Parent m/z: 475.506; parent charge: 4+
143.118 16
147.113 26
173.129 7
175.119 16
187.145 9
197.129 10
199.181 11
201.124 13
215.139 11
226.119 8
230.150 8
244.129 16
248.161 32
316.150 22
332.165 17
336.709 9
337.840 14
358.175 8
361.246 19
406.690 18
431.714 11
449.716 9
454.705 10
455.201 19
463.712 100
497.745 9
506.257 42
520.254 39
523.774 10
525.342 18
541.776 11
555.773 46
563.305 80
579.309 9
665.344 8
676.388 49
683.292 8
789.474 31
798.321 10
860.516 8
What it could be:
1) KN[Deamidated]GGLGHM[Oxidation]NIALLSDLTK (prob. 0.98)
PTMs: deamidation on N2 and oxidation on M8; Chemical formula: C81H139N23O27S; Protein: Thioredoxin-dependent peroxide reductase, mitochondrial (PRDX3, P30048); Taxon: Homo sapiens; Measured neutral mass: 1897.995 Da
Fragment ions: {"147.113": "y1", "248.161": "y2", "361.246": "y3", "563.305": "y5", "676.388": "y6", "789.474": "y7", "860.516": "y8", "244.129": "b2", "358.175": "b4", "665.344": "b7", "406.690": "b8^2+", "463.712": "b9^2+", "520.254": "b10^2+", "555.773": "b11^2+", "230.150": "y2-H2O", "226.119": "b2-H2O", "454.705": "b9-H2O^2+", "455.201": "b9-NH3^2+", "173.129": "int. LS-CO", "187.145": "int. LT-CO", "197.129": "int. LT-H2O", "201.124": "int. LS", "215.139": "int. LT", "316.150": "int. LSD"}

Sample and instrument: The sample was prepared from Homo sapiens. Experimental condition: time: 7 h; method: label-free. For digestion, trypsin was used. Fragmentation technique: HCD.